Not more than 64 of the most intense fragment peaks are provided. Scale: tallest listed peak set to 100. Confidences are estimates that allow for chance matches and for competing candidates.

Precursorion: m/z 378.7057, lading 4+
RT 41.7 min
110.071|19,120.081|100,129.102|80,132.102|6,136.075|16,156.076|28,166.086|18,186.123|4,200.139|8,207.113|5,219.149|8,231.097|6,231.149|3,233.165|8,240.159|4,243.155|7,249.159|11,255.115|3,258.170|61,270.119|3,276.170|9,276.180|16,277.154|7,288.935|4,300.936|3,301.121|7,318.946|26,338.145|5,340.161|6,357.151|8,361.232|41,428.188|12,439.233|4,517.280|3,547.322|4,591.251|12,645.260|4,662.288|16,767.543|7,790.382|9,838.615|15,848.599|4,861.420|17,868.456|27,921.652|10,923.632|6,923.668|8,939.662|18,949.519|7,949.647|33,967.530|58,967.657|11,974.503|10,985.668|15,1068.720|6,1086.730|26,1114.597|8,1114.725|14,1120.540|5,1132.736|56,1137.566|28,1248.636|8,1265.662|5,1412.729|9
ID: VFKYLAKAYASNH
Chance of being right: 0.99
Monoisotopic mass: 1510.7932 Da | Share of listed intensity explained: 32% | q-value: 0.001 | Protein's organism: Homo sapiens
Identified fragments: 110.07 is imm. H; 120.08 is imm. F; 136.08 is imm. Y; 156.08 is y1; 219.15 is a2; 270.12 is y2; 357.15 is y3; 428.19 is y4; 439.23 is FKY internal; 591.25 is y5; 645.26 is y6-NH3; 662.29 is y6; 790.38 is y7; 861.42 is y8; 974.50 is y9; 1120.54 is y10-NH3; 1137.57 is y10; 1248.64 is y11-NH3; 1265.66 is y11; 1412.73 is y12

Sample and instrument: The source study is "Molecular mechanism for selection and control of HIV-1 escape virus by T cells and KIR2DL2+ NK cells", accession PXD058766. The study covers Homo sapiens and Human immunodeficiency virus 1. Experimental condition: strain: CD4.221-C*12:02; material: B lymphoblastoid cells; treatment: HIV-1 NL4-3 infection; genotype: virus wild type; time: 3 days post infection; extract: HLA class I peptides (W6/32 immunoprecipitation); fraction: odd fraction pool. Sample preparation did not include digestion with a protease. Which instrument? Q Exactive HF.